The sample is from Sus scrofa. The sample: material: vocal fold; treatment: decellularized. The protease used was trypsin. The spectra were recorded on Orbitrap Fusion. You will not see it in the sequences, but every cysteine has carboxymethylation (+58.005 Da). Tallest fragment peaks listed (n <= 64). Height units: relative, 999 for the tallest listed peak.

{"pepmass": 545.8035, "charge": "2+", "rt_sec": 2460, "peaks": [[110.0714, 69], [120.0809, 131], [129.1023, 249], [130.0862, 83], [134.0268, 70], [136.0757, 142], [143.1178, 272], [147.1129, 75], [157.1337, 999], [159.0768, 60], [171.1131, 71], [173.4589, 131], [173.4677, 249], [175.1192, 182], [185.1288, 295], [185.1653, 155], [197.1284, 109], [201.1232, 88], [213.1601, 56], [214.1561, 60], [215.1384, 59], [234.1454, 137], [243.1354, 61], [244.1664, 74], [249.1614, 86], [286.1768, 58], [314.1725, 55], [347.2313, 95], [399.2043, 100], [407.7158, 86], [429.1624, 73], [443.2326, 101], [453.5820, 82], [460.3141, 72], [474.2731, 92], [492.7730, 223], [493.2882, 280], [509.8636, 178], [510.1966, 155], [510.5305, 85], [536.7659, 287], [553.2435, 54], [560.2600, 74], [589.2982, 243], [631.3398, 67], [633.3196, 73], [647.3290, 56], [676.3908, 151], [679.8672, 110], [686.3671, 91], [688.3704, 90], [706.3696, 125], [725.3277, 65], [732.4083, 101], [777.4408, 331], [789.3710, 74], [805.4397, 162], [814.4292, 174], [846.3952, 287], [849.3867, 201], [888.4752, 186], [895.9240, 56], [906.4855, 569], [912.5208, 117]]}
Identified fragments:
147.1129	y1 +K
234.1454	y2 +S
347.2313	y3 +I
460.3141	y4 +I
676.3908	y6 +TD
777.4408	y7 +T
906.4855	y8 +E
185.1288	b2 +AI
314.1725	b3 +E
129.1023	y1-H2O
130.0862	y1-NH3
888.4752	y8-H2O
157.1337	a2
286.1768	a3
Candidates:
1. AIETTDIISK	99%
PTMs: none | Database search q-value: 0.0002 | Residues the ladder does not order: A1-I2, T5-D6